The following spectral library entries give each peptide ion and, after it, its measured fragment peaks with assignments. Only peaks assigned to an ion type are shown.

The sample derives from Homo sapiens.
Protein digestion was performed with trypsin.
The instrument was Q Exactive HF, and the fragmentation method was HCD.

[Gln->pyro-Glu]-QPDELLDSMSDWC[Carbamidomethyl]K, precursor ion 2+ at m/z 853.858
129.10	100	y1-H2O
130.09	133	y1-NH3
147.11	184	y1
159.09	101	W immonium
181.10	77	a2
209.09	150	b2
227.18	56	internal-LL
243.13	70	internal-EL
245.08	933	internal-DE
307.14	349	y2
324.12	317	b3
358.16	196	internal-DEL
425.17	256	a4
435.15	94	b4-H2O
453.16	999	b4
493.22	244	y3
538.25	105	a5
548.23	153	b5-H2O
566.25	525	b5
608.25	153	y4
679.33	69	b6
695.28	270	y5
826.32	145	y6
913.35	293	y7
1010.37	92	y8-H2O
1028.38	486	y8
1141.46	576	y9
Confidence: 99%

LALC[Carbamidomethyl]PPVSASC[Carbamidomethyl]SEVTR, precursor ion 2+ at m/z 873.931
133.04	179	C(cam) immonium
157.13	44	a2
169.13	32	internal-PV-CO
175.12	70	y1
185.13	225	b2
197.13	40	internal-PV
246.13	38	internal-LC[Carbamidomethyl]-CO
274.12	77	internal-LC[Carbamidomethyl]
294.18	34	internal-PPV
298.21	172	b3
345.16	119	internal-ALC[Carbamidomethyl]
430.25	53	a4
458.24	65	b4
596.79	122	y11^2+
645.31	999	y12^2+
725.33	40	y13^2+
838.38	72	y7
891.47	45	b9-H2O
909.41	51	y8
996.44	189	y9
1095.50	35	y10
1192.56	248	y11
1272.59	37	y12-NH3
1289.62	858	y12
1449.64	49	y13
Confidence: 99%

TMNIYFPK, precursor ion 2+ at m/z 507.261
120.08	598	F immonium
129.10	405	y1-H2O
130.09	193	y1-NH3
136.08	308	Y immonium
147.11	314	y1
205.10	781	a2
226.15	206	y2-H2O
233.10	202	b2
244.17	999	y2
347.14	81	b3
391.20	328	internal-NIY
391.23	276	y3
554.30	177	y4
667.38	93	y5
764.40	97	y6-NH3
781.42	396	y6
Confidence: 99%

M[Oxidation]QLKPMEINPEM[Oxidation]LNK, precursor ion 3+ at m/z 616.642
129.10	999	y1-H2O
130.09	202	y1-NH3
147.11	365	y1
212.10	195	b2-CH4SO
244.13	145	y2-NH3
259.07	115	b2-NH3
261.16	319	y2
276.10	289	b2
358.14	191	internal-PME
374.14	328	internal-PEM[Oxidation]
374.19	371	y6^2+
374.24	184	y3
389.19	204	b3
437.71	148	b7^2+
487.22	170	internal-PEM[Oxidation]L
521.28	131	y4
601.26	192	internal-PEM[Oxidation]LN
683.37	400	y6-CH4SO
747.37	712	y6
797.42	180	y7-CH4SO
842.43	130	y14-NH3^2+
861.41	237	y7
874.42	270	b7
1085.52	114	y9-H2O
Confidence: 95%
Other contenders: MQLKPM[Oxidation]EINPEM[Oxidation]LNK (confidence 5%)